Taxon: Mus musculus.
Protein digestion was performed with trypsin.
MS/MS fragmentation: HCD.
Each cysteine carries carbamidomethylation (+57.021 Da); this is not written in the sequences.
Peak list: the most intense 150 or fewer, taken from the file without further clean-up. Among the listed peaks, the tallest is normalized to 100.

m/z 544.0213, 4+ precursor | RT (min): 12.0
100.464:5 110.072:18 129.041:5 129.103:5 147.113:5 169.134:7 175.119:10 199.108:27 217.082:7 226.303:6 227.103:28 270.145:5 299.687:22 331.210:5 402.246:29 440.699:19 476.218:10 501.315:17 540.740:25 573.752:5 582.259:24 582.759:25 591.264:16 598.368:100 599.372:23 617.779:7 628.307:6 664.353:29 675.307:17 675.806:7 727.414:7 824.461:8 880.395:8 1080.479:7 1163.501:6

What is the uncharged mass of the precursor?
First m/z − 1.00728, then × 4: 2172.056 Da.

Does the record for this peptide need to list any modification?
Modifications to report: none.

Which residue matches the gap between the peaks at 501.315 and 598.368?
The difference is 97.053, which corresponds to proline (P), residue mass 97.053.

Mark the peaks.
Imm-H 110.072; y1+ 175.119; int(TP) 199.108; int(PE) 227.103; int(TPA) 270.145; y6++ 299.687; y3+ 331.210; y4+ 402.246; b8++ 440.699; b9++ 476.218; y5+ 501.315; b10++ 540.740; b11-H2O++ 582.259; b11-H2O++ isotope 582.759; b11++ 591.264; y6+ 598.368; y6+ isotope 599.372; b6+ 628.307; b13++ 675.307; b13++ isotope 675.806; y7+ 727.414; y8+ 824.461; b8+ 880.395; b10+ 1080.479; b11-H2O+ 1163.501

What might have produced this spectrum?
SSARPEHDAETPAPEPVAGVR
How sure: 0.99
Competing matches: none